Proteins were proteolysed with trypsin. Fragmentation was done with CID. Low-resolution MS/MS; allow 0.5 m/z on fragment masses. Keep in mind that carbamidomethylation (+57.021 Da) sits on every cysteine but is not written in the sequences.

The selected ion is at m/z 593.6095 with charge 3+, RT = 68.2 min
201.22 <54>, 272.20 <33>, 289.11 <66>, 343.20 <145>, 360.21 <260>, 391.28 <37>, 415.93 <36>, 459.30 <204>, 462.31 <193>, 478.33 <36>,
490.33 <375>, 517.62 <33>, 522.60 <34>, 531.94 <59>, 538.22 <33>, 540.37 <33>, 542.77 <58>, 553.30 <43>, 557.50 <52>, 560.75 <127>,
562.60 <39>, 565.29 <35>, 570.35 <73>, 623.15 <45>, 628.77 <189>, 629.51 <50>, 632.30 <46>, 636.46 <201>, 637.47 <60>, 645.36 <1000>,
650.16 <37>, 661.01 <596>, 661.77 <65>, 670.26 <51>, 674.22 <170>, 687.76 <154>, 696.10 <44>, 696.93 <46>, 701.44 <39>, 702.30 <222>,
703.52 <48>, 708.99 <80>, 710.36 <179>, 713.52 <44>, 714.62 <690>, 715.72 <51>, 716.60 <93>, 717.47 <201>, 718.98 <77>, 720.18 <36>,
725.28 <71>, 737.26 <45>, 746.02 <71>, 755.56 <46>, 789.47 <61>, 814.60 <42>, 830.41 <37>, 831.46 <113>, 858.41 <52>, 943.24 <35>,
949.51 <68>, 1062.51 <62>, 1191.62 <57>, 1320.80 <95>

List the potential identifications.
VGWFPSDCLEEVANR 0.99

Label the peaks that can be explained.
272.20 [y(2)-NH3] | 289.11 [y(2)] | 343.20 [b(3)] | 360.21 [y(3)] | 415.93 [y(7)^2] | 459.30 [y(4)] | 462.31 [a(4)] | 490.33 [b(4)] | 531.94 [b(9)^2] | 553.30 [y(9)^2] | 636.46 [y(11)-H2O^2] | 645.36 [y(11)^2] | 661.01 [b(11)^2] | 674.22 [b(6)] | 717.47 [y(6)] | 718.98 [y(12)^2] | 746.02 [b(13)^2] | 789.47 [b(7)] | 830.41 [y(7)] | 831.46 [y(14)-H2O^2] | 949.51 [b(8)] | 1062.51 [b(9)] | 1191.62 [b(10)] | 1320.80 [b(11)]

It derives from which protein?
SH3 and multiple ankyrin repeat domains protein 1 (Shank1, D3YZU1, Mus musculus), residues 600 to 614; it is shared, with other genes numbering 1.

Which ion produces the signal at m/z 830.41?
What appears at m/z 830.41 is y(7), namely the last 7 residues (LEEVANR), charge 1+.

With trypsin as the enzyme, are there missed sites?
No site was missed.

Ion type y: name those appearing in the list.
y2, y3, y4, y6, y7, y9, y11 and y12.